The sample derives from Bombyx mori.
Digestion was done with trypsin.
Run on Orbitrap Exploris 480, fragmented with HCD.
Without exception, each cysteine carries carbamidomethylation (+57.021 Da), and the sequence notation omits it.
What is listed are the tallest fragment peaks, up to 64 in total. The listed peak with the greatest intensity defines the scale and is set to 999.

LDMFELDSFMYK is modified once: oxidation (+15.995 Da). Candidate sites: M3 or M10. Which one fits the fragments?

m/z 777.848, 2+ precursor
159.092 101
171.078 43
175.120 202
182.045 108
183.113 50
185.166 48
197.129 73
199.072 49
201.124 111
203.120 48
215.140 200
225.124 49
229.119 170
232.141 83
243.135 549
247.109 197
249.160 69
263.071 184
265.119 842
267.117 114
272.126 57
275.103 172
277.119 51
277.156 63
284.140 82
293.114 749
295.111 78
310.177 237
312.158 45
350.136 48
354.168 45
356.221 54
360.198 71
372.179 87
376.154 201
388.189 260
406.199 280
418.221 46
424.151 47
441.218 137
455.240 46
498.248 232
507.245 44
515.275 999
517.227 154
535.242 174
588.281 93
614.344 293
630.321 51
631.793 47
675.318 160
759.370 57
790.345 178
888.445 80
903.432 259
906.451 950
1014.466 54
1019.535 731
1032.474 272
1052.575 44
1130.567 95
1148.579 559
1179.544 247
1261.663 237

Localization to M3 is in line with y7 at 903.432, y8 at 1032.474 and y9 at 1179.544; localization to M10 is not. site: M3 | peptide: LDM[Oxidation]FELDSFMYK.

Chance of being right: 99%
Annotated peaks: {"y8": 1032.474, "y7": 903.432, "y9": 1179.544, "y2": 310.177, "b3": 376.154, "y6": 790.345, "b2": 229.119, "y5": 675.318, "y3": 441.218, "a2": 201.124, "y4": 588.281, "y8-H2O": 1014.466, "b3-CH4SO": 312.158}
Another precursor seems to contribute: EYLEIEYVPWGR [z=2] - y1 175.120, y2 232.141, b2 293.114, b3 406.199, y3 418.221, y4 515.275, b4 535.242, y5 614.344, y7 906.451, y8 1019.535, y9 1148.579, y10 1261.663